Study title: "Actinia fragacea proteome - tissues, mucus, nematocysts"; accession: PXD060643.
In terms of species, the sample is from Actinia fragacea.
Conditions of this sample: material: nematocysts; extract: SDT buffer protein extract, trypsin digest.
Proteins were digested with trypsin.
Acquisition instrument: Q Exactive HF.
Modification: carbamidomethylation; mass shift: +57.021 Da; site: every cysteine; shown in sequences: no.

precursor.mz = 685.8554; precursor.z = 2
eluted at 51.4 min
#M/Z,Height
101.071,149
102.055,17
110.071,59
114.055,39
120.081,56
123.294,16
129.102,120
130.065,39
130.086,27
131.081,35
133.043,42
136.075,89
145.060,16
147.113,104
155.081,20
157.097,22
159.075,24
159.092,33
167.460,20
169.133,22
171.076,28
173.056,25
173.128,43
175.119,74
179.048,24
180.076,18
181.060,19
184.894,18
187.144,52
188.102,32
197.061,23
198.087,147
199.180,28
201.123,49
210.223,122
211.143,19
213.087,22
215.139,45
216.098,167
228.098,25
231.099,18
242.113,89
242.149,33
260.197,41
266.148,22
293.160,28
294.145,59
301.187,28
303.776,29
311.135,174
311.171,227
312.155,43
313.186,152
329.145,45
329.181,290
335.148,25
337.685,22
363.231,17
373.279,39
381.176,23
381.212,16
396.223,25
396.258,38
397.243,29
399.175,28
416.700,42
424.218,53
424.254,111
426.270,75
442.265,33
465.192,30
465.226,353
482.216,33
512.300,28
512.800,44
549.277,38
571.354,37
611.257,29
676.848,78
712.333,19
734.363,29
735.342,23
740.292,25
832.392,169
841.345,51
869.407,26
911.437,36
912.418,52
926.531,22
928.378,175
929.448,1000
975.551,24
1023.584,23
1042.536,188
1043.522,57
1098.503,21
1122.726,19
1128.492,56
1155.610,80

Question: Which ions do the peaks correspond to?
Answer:
m/z 175.119: y1 +R
m/z 549.277: y4 +WTS
m/z 735.342: y6 +GE
m/z 832.392: y7 +P
m/z 416.700: y7 2+
m/z 929.448: y8 +P
m/z 465.226: y8 2+
m/z 1042.536: y9 +L
m/z 1155.610: y10 +I
m/z 216.098: b2 +QS
m/z 329.181: b3 +I
m/z 442.265: b4 +L
m/z 911.437: y8-H2O
m/z 912.418: y8-NH3
m/z 198.087: b2-H2O
m/z 311.171: b3-H2O
m/z 312.155: b3-NH3
m/z 424.254: b4-H2O
m/z 101.071: a1
m/z 188.102: a2
m/z 301.187: a3
m/z 676.848: precursor-H2O 2+
m/z 155.081: internal PG
m/z 173.128: internal SI-CO
m/z 201.123: internal SI
m/z 211.143: internal LP
m/z 381.176: internal PPGE
m/z 102.055: Imm-E
m/z 159.092: Imm-W

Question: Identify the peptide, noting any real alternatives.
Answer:
1) QSILPPGEWTSR - 0.99

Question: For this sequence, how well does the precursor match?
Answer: The mass error is -2.0 ppm, as the calculated m/z is 685.8568.

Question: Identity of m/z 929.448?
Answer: The ion y8 accounts for m/z 929.448: the last 8 residues (PPGEWTSR), charge 1+.